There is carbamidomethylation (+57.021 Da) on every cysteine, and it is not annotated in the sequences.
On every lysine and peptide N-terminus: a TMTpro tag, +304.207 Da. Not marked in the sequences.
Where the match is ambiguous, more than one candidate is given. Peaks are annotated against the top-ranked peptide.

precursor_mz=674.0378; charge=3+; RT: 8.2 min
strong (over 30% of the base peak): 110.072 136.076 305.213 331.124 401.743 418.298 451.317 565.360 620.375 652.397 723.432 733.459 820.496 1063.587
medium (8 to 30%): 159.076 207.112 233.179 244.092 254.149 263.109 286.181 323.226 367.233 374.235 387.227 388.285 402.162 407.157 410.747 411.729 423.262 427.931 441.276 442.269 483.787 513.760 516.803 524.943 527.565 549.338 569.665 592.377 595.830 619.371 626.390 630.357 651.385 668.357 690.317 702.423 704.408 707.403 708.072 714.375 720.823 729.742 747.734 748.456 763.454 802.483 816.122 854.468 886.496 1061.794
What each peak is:
- y1 +K, 451.317
- y2 +N, 565.360
- y3 +S, 652.397
- y4 +A, 723.432
- y5 +Y, 886.496
- b1 +I, 418.298
- b2 +M, 549.338
- b3 +A, 620.375
- b4 +I, 733.459
- b5 +S, 820.496
- b8 +AGD, 1063.587
- b5-H2O, 802.483
- a3, 592.377
- precursor-NH3³⁺, 668.357
- int SA, 159.076
- int AGD, 244.092
- int SAGD, 331.124
- int GDAY, 407.157
- Y immonium, 136.076
- whole tag, 305.213
Putative peptide: IMAISAGDAYASNK
Chance of being right: 0.99
Chemical formula: C76[13C]14H148N18[15N]4O27S; Cleavages seen: 11 of 13; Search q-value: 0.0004; Protein's organism: Homo sapiens; Observed mass: 2019.092 Da; Stretches of unproven order: A6-D8

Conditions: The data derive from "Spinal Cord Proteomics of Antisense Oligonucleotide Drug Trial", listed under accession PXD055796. Sample from Homo sapiens. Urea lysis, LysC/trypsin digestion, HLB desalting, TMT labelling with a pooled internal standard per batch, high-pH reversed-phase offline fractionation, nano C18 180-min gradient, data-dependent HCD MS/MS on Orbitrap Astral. Recorded for this sample: run type: fraction series; material: spinal cord tissue; extract: high-pH reversed-phase peptide fraction; fraction: 23. Proteins were digested with trypsin. Instrument = Orbitrap Astral; fragmentation = HCD.